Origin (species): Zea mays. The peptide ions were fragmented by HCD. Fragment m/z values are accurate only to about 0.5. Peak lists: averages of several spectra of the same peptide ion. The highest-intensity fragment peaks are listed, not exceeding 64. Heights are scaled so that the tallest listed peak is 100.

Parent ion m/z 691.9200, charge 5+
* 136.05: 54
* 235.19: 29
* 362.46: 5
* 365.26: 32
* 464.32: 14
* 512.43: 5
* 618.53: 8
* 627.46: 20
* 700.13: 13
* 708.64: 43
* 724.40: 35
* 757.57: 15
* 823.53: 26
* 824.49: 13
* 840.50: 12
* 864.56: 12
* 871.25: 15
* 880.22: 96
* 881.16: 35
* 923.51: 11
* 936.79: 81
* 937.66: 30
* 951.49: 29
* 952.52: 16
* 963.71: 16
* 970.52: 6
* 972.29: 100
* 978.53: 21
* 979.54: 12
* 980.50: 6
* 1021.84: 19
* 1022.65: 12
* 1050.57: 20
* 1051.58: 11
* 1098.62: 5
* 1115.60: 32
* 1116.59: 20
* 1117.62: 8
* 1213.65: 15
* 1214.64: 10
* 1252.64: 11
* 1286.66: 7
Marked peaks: 864.56 (y7), 978.53 (y8 +N), 1115.60 (y9 +H), 1252.64 (y10 +H), 880.22 (y14++), 936.79 (y15++ +I), 972.29 (y16++ +A), 1021.84 (y17++ +V), 724.40 (y18+++ +Q), 365.26 (b3 +NSY), 464.32 (b4 +V), 757.57 (b14++), 963.71 (b18++), 1098.62 (y9-NH3), 840.50 (b16-H2O++), 136.05 (Imm-Y), 979.54 (y8 isotope), 1116.59 (y9 isotope)
Best match: NSYVVPHSESADQVAIDIDYHHNMYASHQK 0.90
Mods: none | Formula: C150H219N43O50S | Calculated monoisotopic mass: 3454.5637 Da | Explained intensity: 60% | Residues whose order the peaks leave open: N1-Y3, V5-D12, D17-I18, D19-Y20, M24-K30